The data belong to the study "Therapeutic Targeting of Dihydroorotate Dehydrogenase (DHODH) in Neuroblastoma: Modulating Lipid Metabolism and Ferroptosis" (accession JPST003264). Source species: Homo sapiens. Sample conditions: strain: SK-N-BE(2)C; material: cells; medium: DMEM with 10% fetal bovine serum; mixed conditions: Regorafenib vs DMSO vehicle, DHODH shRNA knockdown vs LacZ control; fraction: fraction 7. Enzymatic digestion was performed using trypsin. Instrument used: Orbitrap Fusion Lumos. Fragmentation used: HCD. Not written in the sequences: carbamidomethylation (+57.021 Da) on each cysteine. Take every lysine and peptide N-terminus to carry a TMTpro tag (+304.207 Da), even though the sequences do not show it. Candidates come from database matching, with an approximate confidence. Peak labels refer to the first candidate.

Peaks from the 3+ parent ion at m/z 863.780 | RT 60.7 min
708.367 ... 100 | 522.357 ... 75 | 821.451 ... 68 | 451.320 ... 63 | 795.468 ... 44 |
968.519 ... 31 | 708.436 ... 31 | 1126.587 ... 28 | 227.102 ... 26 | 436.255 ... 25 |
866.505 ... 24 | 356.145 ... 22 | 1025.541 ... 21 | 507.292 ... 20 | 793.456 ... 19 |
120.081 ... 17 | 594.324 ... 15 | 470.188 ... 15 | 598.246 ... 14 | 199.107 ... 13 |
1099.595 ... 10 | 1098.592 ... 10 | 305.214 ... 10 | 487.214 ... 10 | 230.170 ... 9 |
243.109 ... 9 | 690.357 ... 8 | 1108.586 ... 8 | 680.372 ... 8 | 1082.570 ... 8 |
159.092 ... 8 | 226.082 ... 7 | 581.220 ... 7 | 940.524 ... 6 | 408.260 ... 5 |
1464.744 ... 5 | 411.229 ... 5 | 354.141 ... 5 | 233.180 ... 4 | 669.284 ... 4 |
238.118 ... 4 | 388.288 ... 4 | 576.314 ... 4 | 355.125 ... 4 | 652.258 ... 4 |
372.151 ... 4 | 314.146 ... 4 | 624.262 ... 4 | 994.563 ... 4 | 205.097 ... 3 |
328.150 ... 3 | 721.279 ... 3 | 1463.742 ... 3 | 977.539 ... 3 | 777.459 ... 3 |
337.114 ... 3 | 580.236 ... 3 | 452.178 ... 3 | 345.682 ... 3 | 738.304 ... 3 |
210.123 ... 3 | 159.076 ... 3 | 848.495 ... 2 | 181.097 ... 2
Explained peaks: 451.320 = y1 +K | 522.357 = y2 +A | 708.436 = y3 +W | 795.468 = y4 +S | 866.505 = y5 +A | 994.563 = y6 +Q | 1463.742 = y10 | 436.255 = b1 +M | 507.292 = b2 +A | 594.324 = b3 +S | 708.367 = b4 +N | 821.451 = b5 +I | 968.519 = b6 +F | 1025.541 = b7 +G | 1126.587 = b8 +T | 777.459 = y4-H2O | 848.495 = y5-H2O | 977.539 = y6-NH3 | 576.314 = b3-H2O | 690.357 = b4-H2O | 408.260 = a1 | 680.372 = a4 | 793.456 = a5 | 940.524 = a6 | 1098.592 = a8 | 159.076 = AS internal | 181.097 = TP-H2O internal | 199.107 = TP internal | 205.097 = FG internal | 227.102 = PE internal | 243.109 = NQ internal | 314.146 = NQA internal | 328.150 = TPE internal | 354.141 = ENQ-H2O internal | 356.145 = PEE internal | 372.151 = ENQ internal | 470.188 = PEEN internal | 598.246 = PEENQ internal | 669.284 = PEENQA internal | 120.081 = imm(F) | 159.092 = imm(W) | 305.214 = whole tag | 1099.595 = a8 M+1 | 1464.744 = y10 M+1
Matches:
1. MASNIFGTPEENQASWAK	99%
Matched intensity: 89% | Cleavages seen: 14 of 17 | Source protein: Jupiter microtubule associated homolog 1 (JPT1, Q9UK76) | Species: Homo sapiens